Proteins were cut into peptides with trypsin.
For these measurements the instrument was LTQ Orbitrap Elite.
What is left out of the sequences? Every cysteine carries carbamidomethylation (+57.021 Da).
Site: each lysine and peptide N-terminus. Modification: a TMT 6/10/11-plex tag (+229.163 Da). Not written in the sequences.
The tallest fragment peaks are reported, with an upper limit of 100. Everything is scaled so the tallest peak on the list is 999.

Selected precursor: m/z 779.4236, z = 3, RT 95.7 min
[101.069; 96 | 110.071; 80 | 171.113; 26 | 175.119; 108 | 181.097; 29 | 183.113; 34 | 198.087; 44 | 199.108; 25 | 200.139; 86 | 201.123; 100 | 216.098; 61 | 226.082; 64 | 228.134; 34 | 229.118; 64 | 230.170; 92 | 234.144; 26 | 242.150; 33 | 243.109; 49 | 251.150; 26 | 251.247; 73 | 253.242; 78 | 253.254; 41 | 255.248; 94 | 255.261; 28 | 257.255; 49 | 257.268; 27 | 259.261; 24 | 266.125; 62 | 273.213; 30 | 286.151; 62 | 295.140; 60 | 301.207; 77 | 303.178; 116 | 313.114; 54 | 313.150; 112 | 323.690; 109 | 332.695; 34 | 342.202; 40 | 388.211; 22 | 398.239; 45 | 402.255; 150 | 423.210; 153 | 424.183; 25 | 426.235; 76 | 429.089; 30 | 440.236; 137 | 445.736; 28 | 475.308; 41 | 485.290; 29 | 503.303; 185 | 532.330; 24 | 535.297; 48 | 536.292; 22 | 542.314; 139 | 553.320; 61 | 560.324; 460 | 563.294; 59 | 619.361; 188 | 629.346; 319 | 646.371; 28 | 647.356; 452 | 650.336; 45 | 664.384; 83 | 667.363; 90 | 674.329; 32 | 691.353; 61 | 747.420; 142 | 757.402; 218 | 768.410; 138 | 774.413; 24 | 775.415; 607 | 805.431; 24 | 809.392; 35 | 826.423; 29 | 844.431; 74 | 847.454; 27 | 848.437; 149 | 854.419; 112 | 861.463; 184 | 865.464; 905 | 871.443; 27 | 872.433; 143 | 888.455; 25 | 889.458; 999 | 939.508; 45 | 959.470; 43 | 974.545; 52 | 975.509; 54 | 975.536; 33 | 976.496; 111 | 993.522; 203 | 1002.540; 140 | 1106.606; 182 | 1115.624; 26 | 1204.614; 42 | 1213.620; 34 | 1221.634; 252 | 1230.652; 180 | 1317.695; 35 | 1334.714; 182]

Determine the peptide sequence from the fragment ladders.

For the precursor at m/z 779.4236 in charge state 3+, the neutral mass is 2335.249 Da.

Beginning at water plus a proton (19.018), read the y ions from the C-terminus:
y1 175.119: +156.101 = R
y2 303.178: +128.059 = Q
y3 440.236: +137.058 = H
y4 553.320: +113.084 = L/I
y5 667.363: +114.043 = N
y6 768.410: +101.047 = T
y7 865.464: +97.054 = P
y8 993.522: +128.058 = Q
y9 1106.606: +113.084 = L/I
y10 1221.634: +115.028 = D
y11 1334.714: +113.080 = L/I
Delta (MH+ - last y): 1001.54 = a gap that this step does not resolve

b series, N-terminal residue first, counted from a proton (1.007):
b1 301.207: +300.200 = A with the terminal +229.16
b2 402.255: +101.048 = T
b3 503.303: +101.048 = T
b4 560.324: +57.021 = G
b5 647.356: +87.032 = S
b6 775.415: +128.059 = Q
b7 889.458: +114.043 = N
b8 1002.540: +113.082 = L/I
b9 1115.624: +113.084 = L/I
b10 1230.652: +115.028 = D

The peptide assignment is ATTGSQNILDIQPTNIHQR, for which the calculated mass is 2335.245 Da. The ladders do not distinguish L from I.

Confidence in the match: 99%
Annotated peaks:
889.458: b(7)
865.464: y(7)
775.415: b(6)
560.324: b(4)
647.356: b(5)
629.346: b(5)-H2O
1221.634: y(10)
757.402: b(6)-H2O
993.522: y(8)
619.361: a(5)
503.303: b(3)
861.463: a(7)
1334.714: y(11)
1106.606: y(9)
1230.652: b(10)
423.210: y(3)-NH3
402.255: b(2)
848.437: y(7)-NH3
872.433: b(7)-NH3
747.420: a(6)
1002.540: b(8)
542.314: b(4)-H2O
768.410: y(6)
440.236: y(3)
303.178: y(2)
313.150: int(PTN)
976.496: y(8)-NH3
175.119: y(1)
201.123: int(LD-CO)
230.170: whole tag
667.363: y(5)
200.139: int(NI-CO)
110.071: Imm-H
301.207: b(1)
426.235: int(PTNI)
229.118: int(LD)
286.151: y(2)-NH3
266.125: int(HQ)
216.098: int(SQ)
691.353: int(PTNIHQ)
553.320: y(4)
295.140: int(PTN-H2O)
563.294: int(PTNIH)
975.509: y(8)-H2O
974.545: a(8)
243.109: int(QN)
650.336: y(5)-NH3
198.087: int(SQ-H2O)
1204.614: y(10)-NH3
475.308: a(3)
342.202: int(ILD)
1317.695: y(11)-NH3
1213.620: b(10)-NH3
228.134: int(NI)
242.150: int(IQ)
273.213: a(1)
485.290: b(3)-H2O
181.097: int(PT-H2O)
847.454: y(7)-H2O
871.443: b(7)-H2O
251.150: int(IH)
171.113: int(PT-CO)
1115.624: b(9)
199.108: int(PT)
532.330: a(4)
536.292: y(4)-NH3